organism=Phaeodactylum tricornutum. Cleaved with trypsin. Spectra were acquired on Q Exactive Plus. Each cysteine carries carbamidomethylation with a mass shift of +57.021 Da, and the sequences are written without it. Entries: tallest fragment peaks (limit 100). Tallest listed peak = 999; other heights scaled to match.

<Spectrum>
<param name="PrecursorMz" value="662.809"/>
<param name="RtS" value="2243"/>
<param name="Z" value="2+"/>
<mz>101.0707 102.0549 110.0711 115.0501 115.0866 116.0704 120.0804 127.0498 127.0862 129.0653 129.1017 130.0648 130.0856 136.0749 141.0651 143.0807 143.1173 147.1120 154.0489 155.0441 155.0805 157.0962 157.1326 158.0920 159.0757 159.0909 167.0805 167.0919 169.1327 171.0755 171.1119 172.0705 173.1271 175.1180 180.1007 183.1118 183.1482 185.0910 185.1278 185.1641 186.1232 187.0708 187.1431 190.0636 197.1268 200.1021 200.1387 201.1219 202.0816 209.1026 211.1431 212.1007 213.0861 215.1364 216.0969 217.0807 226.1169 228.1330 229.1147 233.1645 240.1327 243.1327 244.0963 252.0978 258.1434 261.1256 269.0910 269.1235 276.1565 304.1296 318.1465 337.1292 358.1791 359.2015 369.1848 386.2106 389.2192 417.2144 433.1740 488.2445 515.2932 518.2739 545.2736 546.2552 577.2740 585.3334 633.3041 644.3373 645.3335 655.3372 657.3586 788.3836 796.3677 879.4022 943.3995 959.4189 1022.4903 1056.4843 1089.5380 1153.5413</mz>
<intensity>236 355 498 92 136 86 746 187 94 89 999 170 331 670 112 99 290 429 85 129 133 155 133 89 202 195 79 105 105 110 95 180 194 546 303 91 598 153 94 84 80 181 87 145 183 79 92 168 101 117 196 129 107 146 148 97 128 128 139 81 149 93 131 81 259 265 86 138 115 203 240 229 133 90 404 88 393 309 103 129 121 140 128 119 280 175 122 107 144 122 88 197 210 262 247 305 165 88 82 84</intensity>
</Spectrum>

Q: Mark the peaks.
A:
147.1120 y1 +K
276.1565 y2 +E
518.2739 y4 +LE
633.3041 y5 +D
796.3677 y6 +Y
943.3995 y7 +M[+15.9949]
1056.4843 y8 +I
1153.5413 y9 +P
577.2740 y9^2
172.0705 b2 +GN
269.1235 b3 +P
129.1017 y1-H2O
130.0856 y1-NH3
258.1434 y2-H2O
879.4022 y7-CH4SO
1089.5380 y9-CH4SO
545.2736 y9-CH4SO^2
155.0441 b2-NH3
252.0978 b3-NH3
102.0549 E immonium
136.0749 Y immonium

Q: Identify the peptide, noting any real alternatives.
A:
1. GNPIM[+15.9949]YDLEEK 0.99